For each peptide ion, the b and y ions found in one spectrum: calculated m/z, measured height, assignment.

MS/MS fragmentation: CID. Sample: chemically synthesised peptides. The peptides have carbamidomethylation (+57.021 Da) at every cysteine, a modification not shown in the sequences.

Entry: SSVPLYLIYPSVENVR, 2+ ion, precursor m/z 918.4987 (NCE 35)
1562.858 : 0.04 (y13) / 1352.721 : 0.07 (y11) / 1319.725 : 0.02 (b12) / 1189.658 : 0.25 (y10) / 1133.624 : 0.01 (b10) /
1076.573 : 0.36 (y9) / 1036.571 : 0.08 (b9) / 963.489 : 0.91 (y8) / 873.508 : 0.06 (b8) / 800.426 : 1.00 (y7) /
760.424 : 0.03 (b7) / 703.373 : 0.04 (y6) / 647.340 : 0.03 (b6) / 517.273 : 0.03 (y4) / 388.230 : 0.01 (y3)

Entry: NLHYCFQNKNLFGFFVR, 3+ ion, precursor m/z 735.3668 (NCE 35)
1241.679 : 0.03 (y10) / 1205.552 : 0.05 (b9) / 1127.636 : 0.03 (y9) / 1077.457 : 0.12 (b8) / 1015.491 : 0.07 (b16++) /
999.541 : 0.40 (y8) / 988.983 : 0.64 (y15++) / 965.956 : 0.04 (b15++) / 963.414 : 0.14 (b7) / 920.454 : 0.75 (y14++) /
892.422 : 0.03 (b14++) / 885.498 : 0.27 (y7) / 838.922 : 0.32 (y13++) / 835.356 : 0.10 (b6) / 818.888 : 0.03 (b13++) /
790.377 : 0.12 (b12++) / 772.414 : 0.68 (y6) / 758.907 : 0.05 (y12++) / 716.843 : 1.00 (b11++) / 688.287 : 0.07 (b5) /
685.372 : 0.05 (y11++) / 660.301 : 0.71 (b10++) / 625.346 : 0.41 (y5) / 621.343 : 0.12 (y10++) / 603.280 : 0.05 (b9++) /
568.324 : 0.07 (y4) / 564.322 : 0.07 (y9++) / 539.232 : 0.04 (b8++) / 528.257 : 0.10 (b4) / 500.274 : 0.04 (y8++) /
482.211 : 0.03 (b7++) / 421.256 : 0.07 (y3) / 418.181 : 0.03 (b6++) / 365.193 : 0.11 (b3) / 228.134 : 0.01 (b2)

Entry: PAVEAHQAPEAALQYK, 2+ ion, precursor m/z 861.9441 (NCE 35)
1576.775 : 0.03 (b15) / 1455.723 : 0.04 (y13) / 1413.712 : 0.23 (b14) / 1326.680 : 0.20 (y12) / 1285.654 : 0.29 (b13) /
1255.643 : 0.44 (y11) / 1172.569 : 0.21 (b12) / 1118.584 : 0.38 (y10) / 1101.532 : 0.41 (b11) / 1030.495 : 0.15 (b10) /
990.525 : 0.96 (y9) / 919.488 : 1.00 (y8) / 901.453 : 0.03 (b9) / 822.436 : 0.02 (y7) / 813.418 : 0.09 (y15++) /
804.400 : 0.88 (b8) / 788.891 : 0.10 (b15++) / 777.899 : 0.16 (y14++) / 733.363 : 0.62 (b7) / 728.365 : 0.15 (y13++) /
707.360 : 0.17 (b14++) / 693.393 : 0.19 (y6) / 663.844 : 0.09 (y12++) / 643.330 : 0.10 (b13++) / 628.325 : 0.12 (y11++) /
622.356 : 0.16 (y5) / 605.304 : 0.34 (b6) / 586.788 : 0.29 (b12++) / 559.796 : 0.01 (y10++) / 551.319 : 0.24 (y4) /
515.751 : 0.05 (b10++) / 468.245 : 0.11 (b5) / 438.235 : 0.08 (y3) / 397.208 : 0.09 (b4) / 310.176 : 0.11 (y2) /
268.166 : 0.03 (b3)

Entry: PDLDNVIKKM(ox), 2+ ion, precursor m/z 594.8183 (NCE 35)
1091.577 : 0.04 (y9) / 1023.583 : 0.29 (b9) / 976.550 : 0.12 (y8) / 895.488 : 0.16 (b8) / 863.466 : 0.20 (y7) /
767.393 : 0.17 (b7) / 748.439 : 0.50 (y6) / 654.309 : 0.23 (b6) / 634.396 : 0.11 (y5) / 555.241 : 0.10 (b5) /
546.292 : 0.12 (y9++) / 535.327 : 0.41 (y4) / 512.295 : 0.22 (b9++) / 488.778 : 1.00 (y8++) / 448.248 : 0.02 (b8++) /
441.198 : 0.46 (b4) / 432.236 : 0.04 (y7++) / 422.243 : 0.24 (y3) / 374.723 : 0.08 (y6++) / 326.171 : 0.08 (b3) /
317.701 : 0.03 (y5++) / 294.148 : 0.17 (y2) / 213.087 : 0.14 (b2)

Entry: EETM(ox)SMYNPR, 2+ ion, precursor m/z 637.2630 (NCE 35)
1144.476 : 0.02 (y9) / 1099.407 : 0.02 (b9) / 1015.434 : 0.12 (y8) / 1002.354 : 0.23 (b8) / 914.386 : 0.09 (y7) /
888.311 : 0.12 (b7) / 767.350 : 0.58 (y6) / 725.248 : 0.07 (b6) / 680.318 : 0.30 (y5) / 594.208 : 0.07 (b5) /
572.742 : 0.03 (y9++) / 549.278 : 0.86 (y4) / 508.220 : 0.56 (y8++) / 507.176 : 0.05 (b4) / 457.697 : 0.06 (y7++) /
386.215 : 0.91 (y3) / 360.140 : 0.01 (b3) / 272.172 : 1.00 (y2) / 259.092 : 0.02 (b2)

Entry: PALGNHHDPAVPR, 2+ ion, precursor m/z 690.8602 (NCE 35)
1109.549 : 0.12 (b11) / 1099.539 : 0.01 (y10) / 1010.480 : 0.01 (b10) / 928.475 : 0.04 (y8) / 842.390 : 0.74 (b8) /
791.416 : 0.09 (y7) / 727.363 : 0.05 (b7) / 654.357 : 0.06 (y6) / 642.334 : 0.03 (y12++) / 606.815 : 0.08 (y11++) /
590.305 : 0.07 (b6) / 550.273 : 0.03 (y10++) / 539.330 : 1.00 (y5) / 272.172 : 0.06 (y2)

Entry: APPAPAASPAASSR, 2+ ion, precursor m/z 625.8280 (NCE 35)
1082.559 : 0.51 (y12) / 985.506 : 0.06 (y11) / 914.469 : 1.00 (y10) / 817.416 : 0.03 (y9) / 746.379 : 0.05 (y8) /
675.342 : 0.10 (y7) / 663.346 : 0.04 (b8) / 590.309 : 0.59 (y13++) / 588.310 : 0.08 (y6) / 576.314 : 0.06 (b7) /
541.783 : 0.26 (y12++) / 505.277 : 0.03 (b6) / 493.257 : 0.01 (y11++) / 457.738 : 0.27 (y10++) / 434.240 : 0.01 (b5) /
338.175 : 0.05 (y7++) / 337.187 : 0.36 (b4) / 266.150 : 0.10 (b3)